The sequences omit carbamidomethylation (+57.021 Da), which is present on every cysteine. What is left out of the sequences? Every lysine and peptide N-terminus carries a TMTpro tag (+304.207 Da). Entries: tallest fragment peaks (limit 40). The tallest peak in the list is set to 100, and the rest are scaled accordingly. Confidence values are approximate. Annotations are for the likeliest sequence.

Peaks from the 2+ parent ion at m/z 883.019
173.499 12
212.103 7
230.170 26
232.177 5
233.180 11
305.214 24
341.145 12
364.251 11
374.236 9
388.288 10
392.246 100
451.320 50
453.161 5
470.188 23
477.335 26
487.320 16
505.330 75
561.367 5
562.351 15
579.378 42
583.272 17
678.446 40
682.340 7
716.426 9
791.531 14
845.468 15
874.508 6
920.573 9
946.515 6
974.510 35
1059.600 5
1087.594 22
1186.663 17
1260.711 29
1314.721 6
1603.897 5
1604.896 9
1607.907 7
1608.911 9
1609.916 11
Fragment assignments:
451.320  y1 +K
579.378  y2 +Q
678.446  y3 +V
791.531  y4 +I
920.573  y5 +E
1260.711  y8 +PNE
392.246  b1 +S
505.330  b2 +L
716.426  b4 +PN
845.468  b5 +E
974.510  b6 +E
1087.594  b7 +I
1186.663  b8 +V
1314.721  b9 +Q
561.367  y2-H2O
562.351  y2-NH3
487.320  b2-H2O
364.251  a1
477.335  a2
946.515  a6
1059.600  a7
874.508  precursor-NH3++
212.103  int(PN)
341.145  int(PNE)
470.188  int(PNEE)
583.272  int(PNEEI)
682.340  int(PNEEIV)
305.214  whole tag
Plausible peptides:
- SLPNEEIVQK	high, 99%
Modifications: only the fixed ones
Share of listed intensity explained: 84%
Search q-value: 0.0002
Observed mass: 1764.023 Da
Order not fixed by the main ion series: P3-N4

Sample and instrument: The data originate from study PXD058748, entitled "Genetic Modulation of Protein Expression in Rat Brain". The origin of the sample is Rattus norvegicus. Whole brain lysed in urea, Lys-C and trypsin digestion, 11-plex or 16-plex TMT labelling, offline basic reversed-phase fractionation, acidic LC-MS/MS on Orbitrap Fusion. Experimental condition: material: whole brain. Proteolysis was carried out with trypsin. Data were collected with HCD fragmentation on Orbitrap Fusion.